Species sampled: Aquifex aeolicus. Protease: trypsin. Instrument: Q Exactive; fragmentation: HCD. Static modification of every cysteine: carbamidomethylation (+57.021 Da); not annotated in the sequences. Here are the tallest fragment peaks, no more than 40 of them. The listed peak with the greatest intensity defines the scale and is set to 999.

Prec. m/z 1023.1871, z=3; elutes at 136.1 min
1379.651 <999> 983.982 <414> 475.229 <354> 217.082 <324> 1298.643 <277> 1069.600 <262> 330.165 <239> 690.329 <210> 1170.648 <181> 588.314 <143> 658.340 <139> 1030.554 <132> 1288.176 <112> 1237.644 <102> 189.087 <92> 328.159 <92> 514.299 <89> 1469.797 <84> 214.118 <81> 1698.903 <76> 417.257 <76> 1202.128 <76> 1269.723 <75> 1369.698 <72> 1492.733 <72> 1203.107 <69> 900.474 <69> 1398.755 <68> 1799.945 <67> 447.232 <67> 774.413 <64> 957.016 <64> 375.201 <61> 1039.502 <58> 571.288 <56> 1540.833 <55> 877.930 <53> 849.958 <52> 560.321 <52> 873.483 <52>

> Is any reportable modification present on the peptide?
Negative.

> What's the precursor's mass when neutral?
That works out to 3066.539 Da: (m/z − 1.00728) × 3.

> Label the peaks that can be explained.
417.257	y(3)
774.413	y(6)
873.483	y(7)
1069.600	y(9)
1170.648	y(10)
1269.723	y(11)
1398.755	y(12)
1469.797	y(13)
1540.833	y(14)
1698.903	y(16)
849.958	y(16)²⁺
1799.945	y(17)
900.474	y(17)²⁺
957.016	y(18)²⁺
1030.554	y(19)²⁺
1202.128	y(22)²⁺
1237.644	y(23)²⁺
1288.176	y(24)²⁺
1369.698	y(25)²⁺
217.082	b(2)
330.165	b(3)
189.087	a(2)

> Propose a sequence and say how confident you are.
1) SELYTADEVFLTGTAAEVTPVVEIDNRK [99%]